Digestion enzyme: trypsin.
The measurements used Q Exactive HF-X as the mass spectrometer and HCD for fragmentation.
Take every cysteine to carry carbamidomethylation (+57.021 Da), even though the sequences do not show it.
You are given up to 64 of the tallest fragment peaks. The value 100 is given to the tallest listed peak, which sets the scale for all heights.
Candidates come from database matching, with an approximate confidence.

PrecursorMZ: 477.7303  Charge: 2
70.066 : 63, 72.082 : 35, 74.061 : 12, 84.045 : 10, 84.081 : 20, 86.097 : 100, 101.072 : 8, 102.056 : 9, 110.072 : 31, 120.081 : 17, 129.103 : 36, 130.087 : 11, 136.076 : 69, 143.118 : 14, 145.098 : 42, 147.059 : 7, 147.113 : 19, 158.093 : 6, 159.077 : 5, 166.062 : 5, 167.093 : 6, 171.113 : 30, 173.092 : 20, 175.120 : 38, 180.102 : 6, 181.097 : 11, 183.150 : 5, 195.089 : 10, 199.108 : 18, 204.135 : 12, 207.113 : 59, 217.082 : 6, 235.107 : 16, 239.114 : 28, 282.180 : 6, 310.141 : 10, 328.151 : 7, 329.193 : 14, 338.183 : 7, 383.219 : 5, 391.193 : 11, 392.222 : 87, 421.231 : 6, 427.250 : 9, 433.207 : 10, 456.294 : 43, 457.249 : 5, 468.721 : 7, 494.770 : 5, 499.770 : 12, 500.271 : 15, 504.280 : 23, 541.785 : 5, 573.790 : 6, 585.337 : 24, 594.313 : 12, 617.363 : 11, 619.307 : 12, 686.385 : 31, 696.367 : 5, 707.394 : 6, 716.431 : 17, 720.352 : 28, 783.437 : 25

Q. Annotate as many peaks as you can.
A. 86.097 is immonium L/I, 136.076 is immonium Y, 207.113 is a2, 175.120 is y1, 720.352 is y6, 504.280 is y4, 235.107 is b2, 619.307 is y5, 74.061 is immonium T, 391.193 is y3, 433.207 is y7-H2O²⁺, 84.045 is immonium E-H2O, 102.056 is immonium E, 468.721 is p-H2O²⁺, 158.093 is y1-NH3

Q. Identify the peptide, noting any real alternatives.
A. AYTDISER
Estimated confidence: very strong, 98%
Close rivals: none in contention
Probably mixed in: IGIM(+15.99)PGHIHQPGR (3+, m/z 476.92): 171.113 is b2, 329.193 is y3, 457.249 is y4, 594.313 is y5, 707.394 is y6